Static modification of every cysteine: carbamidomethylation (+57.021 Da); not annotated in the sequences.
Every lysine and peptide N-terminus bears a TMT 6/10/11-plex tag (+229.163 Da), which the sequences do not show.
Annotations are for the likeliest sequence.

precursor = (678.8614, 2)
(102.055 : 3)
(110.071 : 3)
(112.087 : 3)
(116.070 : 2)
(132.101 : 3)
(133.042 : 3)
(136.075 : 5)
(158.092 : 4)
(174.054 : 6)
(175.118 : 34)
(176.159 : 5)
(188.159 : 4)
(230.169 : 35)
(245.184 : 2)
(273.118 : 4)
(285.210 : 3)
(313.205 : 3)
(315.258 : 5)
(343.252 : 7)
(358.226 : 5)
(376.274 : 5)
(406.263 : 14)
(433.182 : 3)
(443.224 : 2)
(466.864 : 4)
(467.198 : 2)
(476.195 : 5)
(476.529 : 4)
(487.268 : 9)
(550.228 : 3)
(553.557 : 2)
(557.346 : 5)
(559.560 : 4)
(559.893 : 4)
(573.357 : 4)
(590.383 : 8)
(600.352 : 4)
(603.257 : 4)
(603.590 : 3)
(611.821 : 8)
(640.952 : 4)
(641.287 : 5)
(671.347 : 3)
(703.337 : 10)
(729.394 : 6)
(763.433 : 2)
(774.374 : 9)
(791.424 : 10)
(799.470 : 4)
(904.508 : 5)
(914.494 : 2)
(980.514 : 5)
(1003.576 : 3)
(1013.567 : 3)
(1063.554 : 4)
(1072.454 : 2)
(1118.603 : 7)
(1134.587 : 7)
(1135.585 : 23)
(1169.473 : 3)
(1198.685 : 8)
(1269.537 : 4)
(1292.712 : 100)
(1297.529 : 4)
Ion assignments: 175.118 y1 +R; 980.514 y7; 158.092 y1-17; 273.118 y2-17; 703.337 y5-17; 573.357 b3-64; 791.424 b4-64; 904.508 b5-64; 1003.576 b6-64; 1118.603 b7-64; 112.087 imm(R-17); 230.169 tag ion
Peptide: M[Oxidation]FLW[Dioxidation]LVDR - outside chance

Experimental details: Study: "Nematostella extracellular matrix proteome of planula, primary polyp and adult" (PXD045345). This sample is of Nematostella vectensis origin. Protein digestion was performed with trypsin. The mass spectrometer used for acquisition was Q Exactive.